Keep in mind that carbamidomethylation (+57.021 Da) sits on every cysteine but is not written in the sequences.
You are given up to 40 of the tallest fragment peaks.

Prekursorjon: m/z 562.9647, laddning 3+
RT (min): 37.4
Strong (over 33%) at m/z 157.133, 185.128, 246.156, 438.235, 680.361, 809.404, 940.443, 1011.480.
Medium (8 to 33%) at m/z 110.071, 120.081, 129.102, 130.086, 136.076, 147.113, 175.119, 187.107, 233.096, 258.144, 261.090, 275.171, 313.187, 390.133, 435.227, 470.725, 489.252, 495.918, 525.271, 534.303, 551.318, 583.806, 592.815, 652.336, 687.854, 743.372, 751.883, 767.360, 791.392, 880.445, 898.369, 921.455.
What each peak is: 175.119 y1, 246.156 y2, 583.806 y10^2, 652.336 y11^2, 687.854 y12^2, 751.883 y13^2, 525.271 y14^3, 185.128 b2, 313.187 b3, 743.372 y13-17^2, 157.133 a2, 110.071 H immonium, 120.081 F immonium
Call: LAQAHGFQGFLRDAR - good
Modifications: none
Molecular formula: C75H115N25O20
Calculated monoisotopic mass: 1685.8750 Da
Intensity explained: 41%
Bond coverage: 7 of 14
Measured neutral mass: 1685.872 Da
Residues the ladder does not order: G6-D13

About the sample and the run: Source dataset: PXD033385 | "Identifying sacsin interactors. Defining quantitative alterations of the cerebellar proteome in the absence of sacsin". The study covers Homo sapiens and Mus musculus. Sample details: strain: C57BL/6; material: cerebellum; genotype: wild type; extract: whole tissue lysate (8 M urea); method: Orbitrap Exploris 480. Proteins were subjected to digestion with trypsin. Precursor fragmentation: HCD.